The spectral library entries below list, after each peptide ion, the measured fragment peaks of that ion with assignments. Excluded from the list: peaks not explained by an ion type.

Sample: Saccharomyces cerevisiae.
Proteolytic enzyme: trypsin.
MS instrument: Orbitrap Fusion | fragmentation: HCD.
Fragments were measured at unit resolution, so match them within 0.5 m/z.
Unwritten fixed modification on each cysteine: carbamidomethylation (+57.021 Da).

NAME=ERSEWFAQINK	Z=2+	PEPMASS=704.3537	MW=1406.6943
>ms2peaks
261.07[1.000] [y2] 695.62[0.796] [prec-H2O²⁺] 1034.39[0.754] [b8] 906.36[0.543] [y7 or b7] 453.86[0.450] [y7²⁺ or b7²⁺]
835.29[0.436] [b6] 159.01[0.429] [W immonium] 119.98[0.382] [F immonium] 287.08[0.367] [y5²⁺] 147.11[0.362] [y1]
502.19[0.326] [y4 or b4] 1147.48[0.311] [b9] 374.20[0.302] [y3] 485.20[0.299] [y4-NH3 or b4-NH3] 355.20[0.246] [b3-H2O]
357.10[0.225] [y3-NH3] 517.80[0.218] [b8²⁺] 243.04[0.217] [y2-H2O]
Reliability: 98%

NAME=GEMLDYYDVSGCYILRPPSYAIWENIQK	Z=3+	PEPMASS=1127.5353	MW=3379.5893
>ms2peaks
1104.74[1.000] [y18²⁺] 318.08[0.914] [b3] 709.26[0.645] [b6] 136.03[0.582] [Y immonium] 1148.00[0.576] [y19²⁺]
187.03[0.499] [b2] 546.17[0.465] [b5] 631.34[0.464] [y5] 723.51[0.409] [y12²⁺] 388.09[0.384] [y3]
275.05[0.379] [y2] 857.88[0.357] [y14²⁺] 158.97[0.343] [W immonium] 914.56[0.336] [y15²⁺] 930.53[0.335] [y7]
257.11[0.330] [y2-H2O] 502.25[0.330] [y4] 1001.59[0.293] [y8] 216.08[0.278] [b4²⁺]
Reliability: 99%